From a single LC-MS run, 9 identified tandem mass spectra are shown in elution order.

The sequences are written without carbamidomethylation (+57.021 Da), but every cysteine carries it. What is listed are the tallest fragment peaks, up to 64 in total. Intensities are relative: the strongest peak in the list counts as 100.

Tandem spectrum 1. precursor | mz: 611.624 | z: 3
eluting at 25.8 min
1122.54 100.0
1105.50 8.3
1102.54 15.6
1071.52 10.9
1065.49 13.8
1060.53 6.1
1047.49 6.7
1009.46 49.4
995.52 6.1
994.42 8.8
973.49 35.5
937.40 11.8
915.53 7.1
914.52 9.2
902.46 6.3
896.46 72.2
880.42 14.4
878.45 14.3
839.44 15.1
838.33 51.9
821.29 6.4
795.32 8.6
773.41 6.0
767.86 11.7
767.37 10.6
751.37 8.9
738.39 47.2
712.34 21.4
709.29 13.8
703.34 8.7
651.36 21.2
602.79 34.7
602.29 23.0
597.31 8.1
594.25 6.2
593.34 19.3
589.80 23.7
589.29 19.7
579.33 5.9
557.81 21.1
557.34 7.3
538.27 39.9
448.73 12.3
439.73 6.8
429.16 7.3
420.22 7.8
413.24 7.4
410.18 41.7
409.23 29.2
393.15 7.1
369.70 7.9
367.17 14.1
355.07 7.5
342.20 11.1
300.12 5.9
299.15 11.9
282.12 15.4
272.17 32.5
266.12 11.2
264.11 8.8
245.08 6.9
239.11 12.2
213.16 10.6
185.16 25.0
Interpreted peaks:
272.17 y2
409.23 y3
538.27 y4
651.36 y5
738.39 y6
369.70 y6²⁺
839.44 y7
420.22 y7²⁺
896.46 y8
448.73 y8²⁺
995.52 y9
712.34 y13²⁺
282.12 b2
410.18 b3
709.29 b6
838.33 b7
937.40 b8
994.42 b9
878.45 y8-H2O
439.73 y8-H2O²⁺
703.34 y13-H2O²⁺
767.37 y14-H2O²⁺
767.86 y14-NH3²⁺
264.11 b2-H2O
393.15 b3-NH3
245.08 DE internal
266.12 HQ internal
300.12 PSD internal
429.16 PSDE internal
Match: (+43.01)-THQPSDEVGTSIEHPR 99%
PTMs: carbamylation on the N-terminus | Calculated monoisotopic mass: 1831.8449 Da | Intensity explained: 49% | Protein match: Ribonucleases P/MRP protein subunit POP1 (POP1, Q99575) | Measured neutral mass: 1831.850 Da

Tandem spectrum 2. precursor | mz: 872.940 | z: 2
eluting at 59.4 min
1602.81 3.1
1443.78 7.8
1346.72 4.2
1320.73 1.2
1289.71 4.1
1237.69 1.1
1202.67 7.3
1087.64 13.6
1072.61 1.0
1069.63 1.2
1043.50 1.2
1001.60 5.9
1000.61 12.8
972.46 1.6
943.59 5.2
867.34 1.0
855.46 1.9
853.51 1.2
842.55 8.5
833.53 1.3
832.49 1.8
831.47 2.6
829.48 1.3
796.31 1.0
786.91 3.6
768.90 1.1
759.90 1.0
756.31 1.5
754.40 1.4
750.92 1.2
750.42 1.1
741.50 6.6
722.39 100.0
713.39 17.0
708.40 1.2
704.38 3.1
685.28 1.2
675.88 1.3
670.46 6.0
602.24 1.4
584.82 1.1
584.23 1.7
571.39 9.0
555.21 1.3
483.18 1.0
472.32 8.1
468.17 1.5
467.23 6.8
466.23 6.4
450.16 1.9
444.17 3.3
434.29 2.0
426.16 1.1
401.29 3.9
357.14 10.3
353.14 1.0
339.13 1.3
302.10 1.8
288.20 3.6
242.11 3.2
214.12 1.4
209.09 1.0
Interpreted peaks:
288.20 y2
401.29 y3
472.32 y4
571.39 y5
670.46 y6
741.50 y7
842.55 y8
943.59 y9
1000.61 y10
1087.64 y11
1202.67 y12
1289.71 y13
1346.72 y14
1443.78 y15
722.39 y15²⁺
786.91 y16²⁺
302.10 b2
1069.63 y11-H2O
713.39 y15-H2O²⁺
242.11 PGS internal
357.14 PGSD internal
444.17 PGSDS internal
Match: (+43.01)-EEPGSDSGTTAVVALIR 99%
PTMs: carbamylation on the N-terminus | Calculated monoisotopic mass: 1743.8639 Da | Intensity explained: 77% | Protein match: Protein phosphatase 1G (PPM1G, O15355) | Measured neutral mass: 1743.865 Da

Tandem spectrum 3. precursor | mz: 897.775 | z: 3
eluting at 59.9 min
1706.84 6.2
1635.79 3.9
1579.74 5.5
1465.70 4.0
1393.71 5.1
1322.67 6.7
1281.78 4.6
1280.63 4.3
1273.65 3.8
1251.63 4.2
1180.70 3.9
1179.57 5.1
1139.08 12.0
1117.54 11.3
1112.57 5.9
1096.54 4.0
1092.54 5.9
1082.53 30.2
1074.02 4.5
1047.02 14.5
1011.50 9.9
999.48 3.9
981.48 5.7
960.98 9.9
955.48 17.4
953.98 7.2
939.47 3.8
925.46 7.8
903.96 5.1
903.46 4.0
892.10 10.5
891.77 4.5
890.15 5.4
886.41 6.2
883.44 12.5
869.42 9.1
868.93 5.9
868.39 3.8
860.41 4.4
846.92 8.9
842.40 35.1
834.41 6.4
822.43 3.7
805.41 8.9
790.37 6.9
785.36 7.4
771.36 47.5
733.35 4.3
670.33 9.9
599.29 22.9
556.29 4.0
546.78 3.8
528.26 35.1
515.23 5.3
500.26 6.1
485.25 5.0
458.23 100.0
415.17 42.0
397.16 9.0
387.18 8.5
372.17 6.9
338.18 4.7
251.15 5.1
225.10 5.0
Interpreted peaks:
458.23 y4
771.36 y7
842.40 y8
955.48 y9
1092.54 y10
546.78 y10²⁺
1179.57 y11
1280.63 y12
1465.70 y15
733.35 y15²⁺
1579.74 y16
790.37 y16²⁺
846.92 y17²⁺
903.46 y18²⁺
953.98 y19²⁺
1011.50 y20²⁺
1047.02 y21²⁺
1082.53 y22²⁺
1139.08 y23²⁺
805.41 y24³⁺
834.41 y25³⁺
415.17 b3
528.26 b4
599.29 b5
670.33 b6
785.36 b7
886.41 b8
999.48 b9
1112.57 b10
868.93 b17²⁺
925.46 b18²⁺
960.98 b19²⁺
1117.54 b22²⁺
1074.02 y22-NH3²⁺
397.16 b3-H2O
868.39 b8-H2O
981.48 b9-H2O
860.41 b17-NH3²⁺
387.18 a3
500.26 a4
891.77 parent-H2O³⁺
892.10 parent-NH3³⁺
225.10 SH internal
251.15 HL internal
338.18 SHL internal
903.96 y18²⁺ 13C
Match: (+43.01)-FSHLAADTIINGGATSHLAPTDPADR 99%
PTMs: carbamylation on the N-terminus | Calculated monoisotopic mass: 2690.3049 Da | Intensity explained: 86% | Protein match: Huntingtin-interacting protein 1-related protein (HIP1R, O75146) | Measured neutral mass: 2690.303 Da

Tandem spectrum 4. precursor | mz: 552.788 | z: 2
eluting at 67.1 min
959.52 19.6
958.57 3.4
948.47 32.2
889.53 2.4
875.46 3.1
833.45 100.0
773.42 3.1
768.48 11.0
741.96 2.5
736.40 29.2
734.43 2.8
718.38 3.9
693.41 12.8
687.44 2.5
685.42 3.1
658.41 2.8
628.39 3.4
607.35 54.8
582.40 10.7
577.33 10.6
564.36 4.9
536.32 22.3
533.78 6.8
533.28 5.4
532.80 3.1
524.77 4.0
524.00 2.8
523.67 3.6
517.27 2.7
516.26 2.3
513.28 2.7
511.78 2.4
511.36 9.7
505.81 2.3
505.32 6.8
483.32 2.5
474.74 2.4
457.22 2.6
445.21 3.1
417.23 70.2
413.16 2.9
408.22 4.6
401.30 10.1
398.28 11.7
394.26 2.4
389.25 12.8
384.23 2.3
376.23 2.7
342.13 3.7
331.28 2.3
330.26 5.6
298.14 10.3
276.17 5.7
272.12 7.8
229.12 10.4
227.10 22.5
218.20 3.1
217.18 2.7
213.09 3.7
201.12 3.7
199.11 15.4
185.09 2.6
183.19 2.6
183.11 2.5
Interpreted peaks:
276.17 y2
389.25 y3
536.32 y4
607.35 y5
736.40 y6
833.45 y7
417.23 y7²⁺
948.47 y8
474.74 y8²⁺
272.12 b2
408.22 y7-H2O²⁺
185.09 DP-CO internal
199.11 PE-CO internal
213.09 DP internal
227.10 PE internal
298.14 PEA internal
342.13 DPE internal
413.16 DPEA internal
445.21 PEAF internal
Match: (+43.01)-IDPEAFITR 99%
PTMs: carbamylation on the N-terminus | Calculated monoisotopic mass: 1103.5611 Da | Intensity explained: 64% | Protein match: Stalled ribosome sensor GCN1 (GCN1, Q92616) | Measured neutral mass: 1103.561 Da

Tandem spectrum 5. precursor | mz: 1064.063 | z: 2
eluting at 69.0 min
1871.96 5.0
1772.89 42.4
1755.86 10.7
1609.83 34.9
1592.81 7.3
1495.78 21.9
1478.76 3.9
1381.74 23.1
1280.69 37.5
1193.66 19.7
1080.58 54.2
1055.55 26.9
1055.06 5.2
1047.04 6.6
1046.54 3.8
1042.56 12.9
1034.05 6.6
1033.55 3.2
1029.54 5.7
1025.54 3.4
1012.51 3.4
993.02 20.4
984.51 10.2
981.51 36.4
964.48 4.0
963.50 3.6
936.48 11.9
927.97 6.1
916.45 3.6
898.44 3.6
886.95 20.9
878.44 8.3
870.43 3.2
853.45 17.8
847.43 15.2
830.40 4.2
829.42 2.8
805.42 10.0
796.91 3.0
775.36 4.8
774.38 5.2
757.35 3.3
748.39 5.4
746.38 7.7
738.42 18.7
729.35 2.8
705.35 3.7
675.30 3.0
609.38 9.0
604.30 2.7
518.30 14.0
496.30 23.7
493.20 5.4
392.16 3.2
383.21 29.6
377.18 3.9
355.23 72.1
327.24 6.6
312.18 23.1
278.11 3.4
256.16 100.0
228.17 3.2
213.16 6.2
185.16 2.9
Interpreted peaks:
312.18 y2
383.21 y3
496.30 y4
609.38 y5
738.42 y6
853.45 y7
981.51 y8
1080.58 y9
1193.66 y10
1280.69 y11
1381.74 y12
1495.78 y13
748.39 y13²⁺
1609.83 y14
805.42 y14²⁺
1772.89 y15
886.95 y15²⁺
1871.96 y16
936.48 y16²⁺
993.02 y17²⁺
256.16 b2
355.23 b3
518.30 b4
746.38 b6
847.43 b7
963.50 y8-H2O
964.48 y8-NH3
1478.76 y13-NH3
1592.81 y14-NH3
796.91 y14-NH3²⁺
1755.86 y15-NH3
878.44 y15-NH3²⁺
927.97 y16-NH3²⁺
984.51 y17-NH3²⁺
729.35 b6-NH3
829.42 b7-H2O
830.40 b7-NH3
916.45 b8-H2O
1029.54 b9-H2O
228.17 a2
327.24 a3
1055.06 parent-H2O²⁺
1055.55 parent-NH3²⁺
185.16 LV-CO internal
213.16 LV internal
278.11 YN internal
377.18 VYN internal
392.16 YNN internal
493.20 YNNT internal
Match: (+43.01)-VLVYNNTSIVQDEILAHR 99%
PTMs: carbamylation on the N-terminus | Calculated monoisotopic mass: 2126.1120 Da | Intensity explained: 92% | Protein match: DNA-directed RNA polymerases I and III subunit RPAC1 (POLR1C, O15160) | Measured neutral mass: 2126.111 Da

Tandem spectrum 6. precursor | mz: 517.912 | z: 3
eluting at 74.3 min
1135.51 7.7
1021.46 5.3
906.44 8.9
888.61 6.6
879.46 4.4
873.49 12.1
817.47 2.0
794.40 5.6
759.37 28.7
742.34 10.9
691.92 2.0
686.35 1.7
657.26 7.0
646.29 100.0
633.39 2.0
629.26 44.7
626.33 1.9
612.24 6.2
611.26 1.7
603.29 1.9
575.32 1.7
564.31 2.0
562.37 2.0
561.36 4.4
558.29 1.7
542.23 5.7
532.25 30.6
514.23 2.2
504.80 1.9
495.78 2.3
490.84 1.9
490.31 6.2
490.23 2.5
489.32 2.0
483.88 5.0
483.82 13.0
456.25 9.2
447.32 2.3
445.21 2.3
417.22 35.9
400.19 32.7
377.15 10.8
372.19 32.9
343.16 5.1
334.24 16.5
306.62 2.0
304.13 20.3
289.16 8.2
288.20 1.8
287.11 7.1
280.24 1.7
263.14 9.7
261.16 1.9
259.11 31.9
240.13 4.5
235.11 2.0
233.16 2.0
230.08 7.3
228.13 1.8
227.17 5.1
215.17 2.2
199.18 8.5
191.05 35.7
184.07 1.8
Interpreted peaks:
289.16 y2
532.25 y4
759.37 y6
1021.46 y8
191.05 b1
304.13 b2
417.22 b3
646.29 b5
906.44 b7
1135.51 b9
400.19 y3-NH3
742.34 y6-NH3
445.21 y7-NH3²⁺
240.13 b2-CH4SO
514.23 b4-NH3
629.26 b5-NH3
199.18 LL-CO internal
227.17 LL internal
228.13 LN internal
230.08 ND internal
233.16 FL-CO internal
261.16 FL internal
343.16 LND internal
377.15 NDF internal
456.25 LLND internal
490.23 LNDF internal
Match: (+43.01)-M(+15.99)LLNDFLNDQNR 99%
PTMs: carbamylation on the N-terminus and oxidation on M1 | Calculated monoisotopic mass: 1550.7147 Da | Intensity explained: 67% | Protein match: Hydroxymethylglutaryl-CoA synthase, cytoplasmic (HMGCS1, Q01581) | Measured neutral mass: 1550.714 Da

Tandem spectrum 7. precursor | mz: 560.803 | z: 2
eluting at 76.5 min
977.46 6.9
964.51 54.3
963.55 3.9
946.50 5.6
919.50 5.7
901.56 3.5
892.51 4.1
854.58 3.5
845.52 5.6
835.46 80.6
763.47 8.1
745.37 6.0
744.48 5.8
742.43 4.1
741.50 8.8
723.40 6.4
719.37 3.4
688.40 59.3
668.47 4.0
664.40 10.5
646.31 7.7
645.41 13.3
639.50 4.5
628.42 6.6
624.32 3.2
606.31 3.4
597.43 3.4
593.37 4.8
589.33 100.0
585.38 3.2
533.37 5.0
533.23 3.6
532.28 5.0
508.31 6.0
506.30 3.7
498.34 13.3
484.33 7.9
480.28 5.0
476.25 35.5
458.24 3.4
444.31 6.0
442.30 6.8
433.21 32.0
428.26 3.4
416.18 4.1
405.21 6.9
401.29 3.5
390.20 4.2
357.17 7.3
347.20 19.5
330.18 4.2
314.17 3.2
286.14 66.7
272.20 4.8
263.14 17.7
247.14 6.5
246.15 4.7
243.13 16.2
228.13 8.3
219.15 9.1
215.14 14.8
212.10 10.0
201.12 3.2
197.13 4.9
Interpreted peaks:
246.15 y2
347.20 y3
476.25 y4
589.33 y5
688.40 y6
835.46 y7
964.51 y8
286.14 b2
433.21 b3
532.28 b4
330.18 y3-NH3
458.24 y4-H2O
405.21 a3
215.14 IE-CO internal
219.15 FV-CO internal
243.13 IE internal
247.14 FV internal
Match: (+43.01)-IEFVIETAR 99%
PTMs: carbamylation on the N-terminus | Calculated monoisotopic mass: 1119.5924 Da | Intensity explained: 65% | Protein match: Probable E3 ubiquitin-protein ligase IRF2BPL (IRF2BPL, Q9H1B7) | Measured neutral mass: 1119.591 Da

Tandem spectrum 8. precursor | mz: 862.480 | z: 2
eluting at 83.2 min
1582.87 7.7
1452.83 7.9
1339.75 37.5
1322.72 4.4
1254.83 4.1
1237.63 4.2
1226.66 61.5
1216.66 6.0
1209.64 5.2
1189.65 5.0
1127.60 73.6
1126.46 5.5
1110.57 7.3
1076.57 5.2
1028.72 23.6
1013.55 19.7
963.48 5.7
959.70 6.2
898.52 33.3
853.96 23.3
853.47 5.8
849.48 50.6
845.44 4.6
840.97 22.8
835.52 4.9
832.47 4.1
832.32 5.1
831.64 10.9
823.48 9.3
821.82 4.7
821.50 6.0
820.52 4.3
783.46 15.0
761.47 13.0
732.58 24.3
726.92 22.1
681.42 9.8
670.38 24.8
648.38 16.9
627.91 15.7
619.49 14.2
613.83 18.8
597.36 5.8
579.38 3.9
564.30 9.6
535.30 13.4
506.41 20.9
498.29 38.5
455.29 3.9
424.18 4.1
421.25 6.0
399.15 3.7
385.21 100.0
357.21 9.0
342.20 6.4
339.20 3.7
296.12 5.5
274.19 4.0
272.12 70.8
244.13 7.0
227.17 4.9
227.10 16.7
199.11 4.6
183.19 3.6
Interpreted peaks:
274.19 y2
421.25 y3
535.30 y4
648.38 y5
761.47 y6
898.52 y7
1013.55 y8
1127.60 y9
564.30 y9²⁺
1226.66 y10
613.83 y10²⁺
1339.75 y11
670.38 y11²⁺
1452.83 y12
726.92 y12²⁺
783.46 y13²⁺
272.12 b2
385.21 b3
498.29 b4
597.36 b5
963.48 b8
1076.57 b9
1189.65 b10
1110.57 y9-NH3
1209.64 y10-NH3
1322.72 y11-NH3
244.13 a2
357.21 a3
853.47 parent-H2O²⁺
853.96 parent-NH3²⁺
227.17 IL internal
Match: (+43.01)-DILLVNDHLLNFVR 99%
PTMs: carbamylation on the N-terminus | Calculated monoisotopic mass: 1722.9417 Da | Intensity explained: 67% | Protein match: Sister chromatid cohesion protein PDS5 homolog B (PDS5B, Q9NTI5) | Measured neutral mass: 1722.945 Da

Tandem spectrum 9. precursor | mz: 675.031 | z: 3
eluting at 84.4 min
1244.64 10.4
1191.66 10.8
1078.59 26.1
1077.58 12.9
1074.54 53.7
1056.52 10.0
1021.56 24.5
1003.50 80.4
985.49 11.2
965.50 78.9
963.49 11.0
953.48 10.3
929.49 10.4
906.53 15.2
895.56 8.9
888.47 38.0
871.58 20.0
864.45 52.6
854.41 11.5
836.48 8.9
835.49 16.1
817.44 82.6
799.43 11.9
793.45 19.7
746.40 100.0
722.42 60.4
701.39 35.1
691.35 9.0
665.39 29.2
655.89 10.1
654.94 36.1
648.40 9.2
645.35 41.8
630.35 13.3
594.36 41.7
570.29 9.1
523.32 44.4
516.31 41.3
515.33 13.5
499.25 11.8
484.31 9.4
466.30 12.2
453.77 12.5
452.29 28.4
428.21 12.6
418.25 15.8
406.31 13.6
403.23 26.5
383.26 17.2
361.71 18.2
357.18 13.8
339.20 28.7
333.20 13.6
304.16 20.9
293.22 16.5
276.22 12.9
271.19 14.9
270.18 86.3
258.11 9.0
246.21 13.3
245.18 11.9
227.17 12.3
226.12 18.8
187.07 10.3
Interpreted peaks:
304.16 y2
403.23 y3
516.31 y4
645.35 y5
746.40 y6
817.44 y7
888.47 y8
1003.50 y9
1074.54 y10
1244.64 y12
799.43 y7-H2O
985.49 y9-H2O
1056.52 y10-H2O
226.12 PGA internal
258.11 ADA internal
339.20 PGAL internal
357.18 GLAD internal
452.29 PGALL internal
523.32 PGALLA internal
Match: (+43.01)-APGALLAAAGLADAATEIVER 99%
PTMs: carbamylation on the N-terminus | Calculated monoisotopic mass: 2022.0746 Da | Intensity explained: 42% | Protein match: Vacuolar protein sorting-associated protein 51 homolog (VPS51, Q9UID3) | Measured neutral mass: 2022.071 Da

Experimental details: This sample is of Homo sapiens origin. The study examines how HER2-positive BT-474 breast cancer cells respond to the kinase inhibitor lapatinib and how kinome reprogramming and signalling rewiring arise in an established lapatinib-resistant cell line model. Proteome, kinome and phosphoproteome were profiled by mass spectrometry in three biological replicates. Peptides were produced with trypsin as the protease. Fragmentation was carried out by HCD.